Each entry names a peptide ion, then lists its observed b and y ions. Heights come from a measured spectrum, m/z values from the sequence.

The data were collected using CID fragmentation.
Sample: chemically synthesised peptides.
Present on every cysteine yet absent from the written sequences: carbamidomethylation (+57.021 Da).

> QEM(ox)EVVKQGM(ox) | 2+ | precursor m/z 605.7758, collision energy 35
BEGIN PEAKS
• mass=223.075;height=0.045 y2+
• mass=258.108;height=0.023 b2+
• mass=351.133;height=0.068 y3+
• mass=405.144;height=0.023 b3+
• mass=477.225;height=0.045 y8++
• mass=479.228;height=1.000 y4+
• mass=523.253;height=0.023 b9++
• mass=534.186;height=0.023 b4+
• mass=541.746;height=0.091 y9++
• mass=578.297;height=0.568 y5+
• mass=633.255;height=0.068 b5+
• mass=677.365;height=0.114 y6+
• mass=732.323;height=0.205 b6+
• mass=806.408;height=0.068 y7+
• mass=860.418;height=0.023 b7+
• mass=953.443;height=0.068 y8+
• mass=1045.498;height=0.023 b9+
END PEAKS

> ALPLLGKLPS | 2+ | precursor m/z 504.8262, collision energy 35
BEGIN PEAKS
• mass=203.103;height=0.100 y2+
• mass=395.265;height=0.050 b4+
• mass=412.766;height=1.000 y8++
• mass=452.305;height=0.050 b9++
• mass=614.387;height=0.050 y6+
• mass=806.550;height=0.200 b8+
END PEAKS

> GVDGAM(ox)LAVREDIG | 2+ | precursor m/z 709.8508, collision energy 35
BEGIN PEAKS
• mass=433.193;height=0.010 y4+
• mass=493.758;height=0.020 b10++
• mass=510.263;height=0.010 y9++
• mass=547.218;height=0.020 b6+
• mass=558.279;height=0.020 b11++
• mass=589.294;height=0.190 y5+
• mass=615.793;height=0.700 b12++
• mass=631.806;height=0.040 y12++
• mass=660.302;height=0.050 b7+
• mass=672.335;height=1.000 b13++
• mass=681.340;height=0.070 y13++
• mass=688.362;height=0.120 y6+
• mass=731.339;height=0.040 b8+
• mass=759.400;height=0.050 y7+
• mass=830.408;height=0.170 b9+
• mass=872.484;height=0.030 y8+
• mass=986.509;height=0.060 b10+
• mass=1019.519;height=0.020 y9+
• mass=1115.551;height=0.040 b11+
• mass=1230.578;height=0.100 b12+
END PEAKS

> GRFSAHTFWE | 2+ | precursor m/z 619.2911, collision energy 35
BEGIN PEAKS
• mass=328.667;height=0.030 b6++
• mass=334.140;height=0.370 y2+
• mass=360.161;height=0.010 y5++
• mass=361.198;height=0.010 b3+
• mass=379.191;height=0.140 b7++
• mass=439.196;height=0.040 y7++
• mass=448.230;height=0.020 b4+
• mass=452.725;height=0.310 b8++
• mass=481.208;height=0.100 y3+
• mass=512.730;height=0.040 y8++
• mass=519.267;height=0.130 b5+
• mass=545.765;height=1.000 b9++
• mass=582.256;height=0.110 y4+
• mass=590.780;height=0.090 y9++
• mass=656.326;height=0.290 b6+
• mass=719.315;height=0.070 y5+
• mass=757.374;height=0.210 b7+
• mass=790.352;height=0.030 y6+
• mass=877.384;height=0.030 y7+
• mass=904.442;height=0.630 b8+
• mass=1024.452;height=0.050 y8+
• mass=1090.522;height=0.020 b9+
END PEAKS

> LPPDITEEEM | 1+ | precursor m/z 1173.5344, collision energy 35
BEGIN PEAKS
• mass=423.224;height=0.250 b4+
• mass=536.308;height=0.250 b5+
• mass=537.186;height=0.020 y4+
• mass=637.356;height=0.130 b6+
• mass=638.234;height=0.020 y5+
• mass=751.318;height=0.050 y6+
• mass=766.398;height=0.320 b7+
• mass=895.441;height=0.680 b8+
• mass=963.398;height=0.490 y8+
• mass=1024.483;height=1.000 b9+
• mass=1060.450;height=0.790 y9+
END PEAKS

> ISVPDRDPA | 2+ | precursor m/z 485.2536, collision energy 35
BEGIN PEAKS
• mass=187.108;height=0.040 y2+
• mass=201.123;height=0.060 b2+
• mass=300.192;height=0.060 b3+
• mass=335.661;height=0.120 y6++
• mass=385.196;height=0.280 y7++
• mass=428.712;height=0.010 y8++
• mass=440.730;height=0.030 b8++
• mass=458.236;height=0.020 y4+
• mass=512.271;height=0.010 b5+
• mass=573.263;height=0.010 y5+
• mass=670.315;height=1.000 y6+
• mass=769.384;height=0.080 y7+
• mass=783.400;height=0.060 b7+
• mass=856.416;height=0.030 y8+
END PEAKS

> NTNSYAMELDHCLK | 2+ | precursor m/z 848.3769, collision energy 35
BEGIN PEAKS
• mass=260.197;height=0.055 y2+
• mass=330.141;height=0.036 b3+
• mass=417.173;height=0.073 b4+
• mass=420.228;height=0.182 y3+
• mass=457.724;height=0.055 y7++
• mass=523.244;height=0.073 y8++
• mass=557.286;height=0.382 y4+
• mass=558.762;height=0.146 y9++
• mass=580.236;height=0.055 b5+
• mass=638.767;height=0.036 b11++
• mass=640.294;height=0.036 y10++
• mass=651.273;height=0.091 b6+
• mass=672.313;height=0.545 y5+
• mass=683.810;height=0.273 y11++
• mass=718.782;height=0.109 b12++
• mass=740.832;height=0.691 y12++
• mass=775.324;height=0.146 b13++
• mass=782.314;height=0.218 b7+
• mass=785.397;height=0.636 y6+
• mass=791.355;height=0.709 y13++
• mass=911.356;height=0.018 b8+
• mass=914.440;height=0.491 y7+
• mass=1024.440;height=0.036 b9+
• mass=1045.480;height=0.854 y8+
• mass=1116.518;height=1.000 y9+
• mass=1139.467;height=0.164 b10+
• mass=1276.526;height=0.127 b11+
• mass=1279.581;height=0.364 y10+
• mass=1366.613;height=0.364 y11+
• mass=1436.557;height=0.127 b12+
• mass=1480.656;height=0.127 y12+
• mass=1549.641;height=0.218 b13+
END PEAKS

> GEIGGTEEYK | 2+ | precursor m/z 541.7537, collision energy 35
BEGIN PEAKS
• mass=187.071;height=0.130 b2+
• mass=300.155;height=0.180 b3+
• mass=310.176;height=0.090 y2+
• mass=357.177;height=0.110 b4+
• mass=414.198;height=0.030 b5+
• mass=439.219;height=0.100 y3+
• mass=448.722;height=1.000 y8++
• mass=513.243;height=0.010 y9++
• mass=515.246;height=0.030 b6+
• mass=568.261;height=0.070 y4+
• mass=644.289;height=0.020 b7+
• mass=669.309;height=0.050 y5+
• mass=726.330;height=0.240 y6+
• mass=773.331;height=0.050 b8+
• mass=783.352;height=0.810 y7+
• mass=896.436;height=0.300 y8+
• mass=936.395;height=0.050 b9+
END PEAKS

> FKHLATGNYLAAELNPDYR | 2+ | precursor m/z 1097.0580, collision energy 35
BEGIN PEAKS
• mass=338.182;height=0.350 y2+
• mass=413.230;height=0.020 b3+
• mass=453.209;height=0.010 y3+
• mass=526.314;height=0.100 b4+
• mass=550.262;height=0.300 y4+
• mass=581.299;height=0.020 y10++
• mass=597.351;height=0.110 b5+
• mass=664.305;height=0.240 y5+
• mass=698.398;height=0.090 b6+
• mass=755.420;height=0.060 b7+
• mass=765.409;height=0.020 b14++
• mass=777.389;height=0.270 y6+
• mass=822.431;height=0.010 b15++
• mass=834.405;height=0.020 y15++
• mass=869.463;height=0.080 b8+
• mass=870.957;height=0.080 b16++
• mass=906.432;height=0.280 y7+
• mass=928.471;height=0.020 b17++
• mass=959.476;height=1.000 y17++
• mass=977.469;height=0.310 y8+
• mass=1010.002;height=0.010 b18++
• mass=1023.524;height=0.060 y18++
• mass=1032.526;height=0.170 b9+
• mass=1048.506;height=0.420 y9+
• mass=1145.610;height=0.240 b10+
• mass=1161.590;height=0.240 y10+
• mass=1216.647;height=0.180 b11+
• mass=1287.684;height=0.190 b12+
• mass=1324.653;height=0.150 y11+
• mass=1416.727;height=0.150 b13+
• mass=1438.696;height=0.110 y12+
• mass=1495.718;height=0.320 y13+
• mass=1529.811;height=0.180 b14+
• mass=1596.765;height=0.380 y14+
• mass=1643.854;height=0.300 b15+
• mass=1667.802;height=0.340 y15+
• mass=1780.886;height=0.110 y16+
• mass=1855.934;height=0.320 b17+
• mass=1917.945;height=0.020 y17+
END PEAKS

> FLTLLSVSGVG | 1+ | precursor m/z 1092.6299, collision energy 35
BEGIN PEAKS
• mass=588.376;height=0.037 b5+
• mass=675.408;height=0.037 b6+
• mass=774.476;height=0.093 b7+
• mass=832.477;height=0.037 y9+
• mass=861.508;height=0.074 b8+
• mass=918.529;height=0.148 b9+
• mass=1017.598;height=1.000 b10+
END PEAKS

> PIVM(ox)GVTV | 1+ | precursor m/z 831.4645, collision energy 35
BEGIN PEAKS
• mass=310.213;height=0.060 b3+
• mass=375.224;height=0.050 y4+
• mass=457.248;height=0.140 b4+
• mass=514.269;height=0.210 b5+
• mass=522.259;height=0.090 y5+
• mass=613.338;height=1.000 b6+
• mass=621.328;height=0.110 y6+
• mass=714.385;height=0.490 b7+
END PEAKS

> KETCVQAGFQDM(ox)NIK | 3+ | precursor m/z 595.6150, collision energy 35
BEGIN PEAKS
• mass=258.145;height=0.030 b2+
• mass=260.197;height=0.050 y2+
• mass=309.649;height=0.060 b5++
• mass=318.655;height=0.020 y5++
• mass=359.193;height=0.060 b3+
• mass=373.679;height=0.240 b6++
• mass=374.240;height=0.210 y3+
• mass=382.684;height=0.240 y6++
• mass=409.197;height=0.250 b7++
• mass=437.708;height=0.210 b8++
• mass=456.218;height=0.510 y7++
• mass=484.729;height=0.390 y8++
• mass=511.242;height=0.470 b9++
• mass=519.223;height=0.180 b4+
• mass=520.247;height=0.460 y9++
• mass=521.275;height=0.230 y4+
• mass=575.271;height=0.520 b10++
• mass=584.277;height=0.370 y10++
• mass=618.292;height=0.330 b5+
• mass=632.785;height=0.160 b11++
• mass=633.811;height=0.090 y11++
• mass=636.302;height=0.830 y5+
• mass=706.303;height=0.120 b12++
• mass=713.826;height=0.030 y12++
• mass=746.350;height=0.380 b6+
• mass=763.324;height=0.110 b13++
• mass=764.361;height=1.000 y6+
• mass=817.387;height=0.280 b7+
• mass=819.866;height=1.000 b14++
• mass=828.871;height=0.050 y14++
• mass=874.409;height=0.350 b8+
• mass=911.429;height=0.270 y7+
• mass=968.451;height=0.320 y8+
• mass=1021.477;height=0.170 b9+
• mass=1039.488;height=0.220 y9+
• mass=1149.536;height=0.010 b10+
END PEAKS

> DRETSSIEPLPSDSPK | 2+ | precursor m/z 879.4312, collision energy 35
BEGIN PEAKS
• mass=331.198;height=0.160 y3+
• mass=446.225;height=0.020 y4+
• mass=502.226;height=0.010 b4+
• mass=533.257;height=0.020 y5+
• mass=589.258;height=0.010 b5+
• mass=613.307;height=0.020 b11++
• mass=630.309;height=0.480 y6+
• mass=676.290;height=0.030 b6+
• mass=743.393;height=0.030 y7+
• mass=789.374;height=0.130 b7+
• mass=806.378;height=0.010 b15++
• mass=821.918;height=1.000 y15++
• mass=840.446;height=0.520 y8+
• mass=918.416;height=0.580 b8+
• mass=969.489;height=0.100 y9+
• mass=1015.469;height=0.030 b9+
• mass=1082.573;height=0.040 y10+
• mass=1128.553;height=0.610 b10+
• mass=1169.605;height=0.040 y11+
• mass=1225.606;height=0.020 b11+
• mass=1256.637;height=0.030 y12+
• mass=1312.638;height=0.070 b12+
• mass=1357.685;height=0.030 y13+
• mass=1427.665;height=0.480 b13+
• mass=1486.727;height=0.040 y14+
• mass=1514.697;height=0.200 b14+
END PEAKS